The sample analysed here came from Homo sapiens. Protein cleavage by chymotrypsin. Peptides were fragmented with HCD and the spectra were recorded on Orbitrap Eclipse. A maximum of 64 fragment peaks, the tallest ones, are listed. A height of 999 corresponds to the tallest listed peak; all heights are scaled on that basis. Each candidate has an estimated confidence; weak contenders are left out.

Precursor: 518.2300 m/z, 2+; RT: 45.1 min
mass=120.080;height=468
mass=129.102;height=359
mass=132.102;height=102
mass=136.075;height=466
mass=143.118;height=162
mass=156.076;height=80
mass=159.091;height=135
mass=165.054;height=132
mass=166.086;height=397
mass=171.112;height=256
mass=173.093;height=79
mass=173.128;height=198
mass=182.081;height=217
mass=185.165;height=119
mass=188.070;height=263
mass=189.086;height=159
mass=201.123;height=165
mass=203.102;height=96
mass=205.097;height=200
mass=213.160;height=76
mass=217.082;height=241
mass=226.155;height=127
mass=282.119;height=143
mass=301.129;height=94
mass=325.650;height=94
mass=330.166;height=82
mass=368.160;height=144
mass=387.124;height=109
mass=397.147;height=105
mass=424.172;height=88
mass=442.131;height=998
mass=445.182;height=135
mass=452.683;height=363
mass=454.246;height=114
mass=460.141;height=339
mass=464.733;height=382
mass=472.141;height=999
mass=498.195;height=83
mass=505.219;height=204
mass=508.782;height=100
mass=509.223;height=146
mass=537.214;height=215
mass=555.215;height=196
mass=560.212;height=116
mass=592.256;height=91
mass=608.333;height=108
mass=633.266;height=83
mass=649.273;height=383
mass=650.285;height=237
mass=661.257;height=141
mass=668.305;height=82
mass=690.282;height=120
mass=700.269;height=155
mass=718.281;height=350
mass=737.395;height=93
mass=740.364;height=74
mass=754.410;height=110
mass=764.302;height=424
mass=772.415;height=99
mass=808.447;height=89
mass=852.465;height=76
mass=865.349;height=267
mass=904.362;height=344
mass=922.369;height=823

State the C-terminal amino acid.
W, tryptophan.

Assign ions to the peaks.
y8	922.369
Y immonium	136.075
y6	764.302
y5	649.273
y8-H2O 2+	452.683
y8-H2O	904.362
y7	865.349
b2	171.112
b7-H2O	650.285
y3	505.219
y1	205.097
a2	143.118
p-H2O 2+	509.223
y2	368.160
int(GSH)	282.119
int(GSHY)	445.182
W immonium	159.091
int(DGSH)	397.147
b7-H2O 2+	325.650
y4	592.256
y7-H2O 2+	424.172
b7	668.305

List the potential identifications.
LGTDGSHYW 99%

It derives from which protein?
Dihydropyrimidinase-related protein 2 (DPYSL2, Q16555), residues 283 to 291; the same sequence is also encoded elsewhere (other genes: 1).